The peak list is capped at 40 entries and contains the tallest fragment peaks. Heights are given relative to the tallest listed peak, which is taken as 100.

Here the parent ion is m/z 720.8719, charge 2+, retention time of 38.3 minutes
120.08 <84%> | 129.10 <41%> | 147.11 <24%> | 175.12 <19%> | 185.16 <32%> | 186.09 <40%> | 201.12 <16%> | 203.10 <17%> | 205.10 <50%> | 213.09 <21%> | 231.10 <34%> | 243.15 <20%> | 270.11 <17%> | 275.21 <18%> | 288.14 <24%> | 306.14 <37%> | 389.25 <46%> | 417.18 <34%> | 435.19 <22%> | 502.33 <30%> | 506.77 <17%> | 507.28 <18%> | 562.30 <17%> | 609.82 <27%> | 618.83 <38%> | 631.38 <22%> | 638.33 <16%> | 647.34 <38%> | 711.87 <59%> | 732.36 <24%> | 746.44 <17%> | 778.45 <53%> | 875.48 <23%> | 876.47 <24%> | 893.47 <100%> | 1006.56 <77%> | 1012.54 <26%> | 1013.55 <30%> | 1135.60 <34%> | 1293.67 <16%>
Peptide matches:
1. FGTELDFEINKK [99%]
Molecular formula: C66H101N15O21
Calculated monoisotopic mass: 1439.7296 Da
Precursor error: -0.3 ppm
Share of listed intensity explained: 75%
Bond coverage: 11 of 11
Protein match: Apolipophorin (PSYICH_LOCUS3168, A0A9P0CET2)
Position in protein: 1287-1298
Order not fixed by the main ion series: none
Annotated peaks: 147.11 = y1 | 275.21 = y2 | 389.25 = y3 | 502.33 = y4 | 631.38 = y5 | 778.45 = y6 | 893.47 = y7 | 1006.56 = y8 | 1135.60 = y9 | 618.83 = y10++ | 1293.67 = y11 | 647.34 = y11++ | 205.10 = b2 | 306.14 = b3 | 435.19 = b4 | 129.10 = y1-H2O | 609.82 = y10-H2O++ | 638.33 = y11-H2O++ | 288.14 = b3-H2O | 417.18 = b4-H2O | 711.87 = parent-H2O++ | 203.10 = internal TE-CO | 213.09 = internal TE-H2O | 231.10 = internal TE | 243.15 = internal NK | 120.08 = immonium F

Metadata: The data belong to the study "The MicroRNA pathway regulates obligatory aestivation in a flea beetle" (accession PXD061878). Source organism: Psylliodes chrysocephalus. Sample conditions: material: whole body, adult females (pool of 4). The digestion used trypsin. Data were collected with HCD fragmentation on Q Exactive.